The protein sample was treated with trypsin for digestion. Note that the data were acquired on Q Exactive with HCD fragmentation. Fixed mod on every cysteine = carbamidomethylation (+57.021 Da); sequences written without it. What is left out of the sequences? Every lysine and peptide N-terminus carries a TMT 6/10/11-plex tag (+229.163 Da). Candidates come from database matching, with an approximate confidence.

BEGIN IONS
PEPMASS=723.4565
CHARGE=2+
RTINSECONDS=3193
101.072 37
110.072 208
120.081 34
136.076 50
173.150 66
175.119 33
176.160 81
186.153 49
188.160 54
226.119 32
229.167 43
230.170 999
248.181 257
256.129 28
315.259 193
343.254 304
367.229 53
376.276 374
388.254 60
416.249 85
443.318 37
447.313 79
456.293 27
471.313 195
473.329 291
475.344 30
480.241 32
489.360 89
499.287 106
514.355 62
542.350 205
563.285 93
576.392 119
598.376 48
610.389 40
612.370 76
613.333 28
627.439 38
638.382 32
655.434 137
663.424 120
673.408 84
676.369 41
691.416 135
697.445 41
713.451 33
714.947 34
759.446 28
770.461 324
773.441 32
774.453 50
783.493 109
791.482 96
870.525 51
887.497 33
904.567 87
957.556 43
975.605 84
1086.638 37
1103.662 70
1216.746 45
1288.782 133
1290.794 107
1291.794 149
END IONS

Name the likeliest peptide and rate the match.
LQALQSSLK
Confidence in the match: 99%

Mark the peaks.
- 376.276: y1
- 489.360: y2
- 576.392: y3
- 663.424: y4
- 791.482: y5
- 904.567: y6
- 975.605: y7
- 1103.662: y8
- 343.254: b1
- 471.313: b2
- 542.350: b3
- 655.434: b4
- 783.493: b5
- 870.525: b6
- 957.556: b7
- 774.453: y5-NH3
- 1086.638: y8-NH3
- 315.259: a1
- 443.318: a2
- 514.355: a3
- 627.439: a4
- 714.947: precursor-NH3++
- 101.072: imm(Q)
- 230.170: tag ion

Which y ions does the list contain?
y1, y2, y3, y4, y5, y6, y7 and y8.

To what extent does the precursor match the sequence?
The calculated value is m/z 723.4582, and the resulting error is -2.4 ppm.

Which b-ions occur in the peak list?
b1, b2, b3, b4, b5, b6 and b7.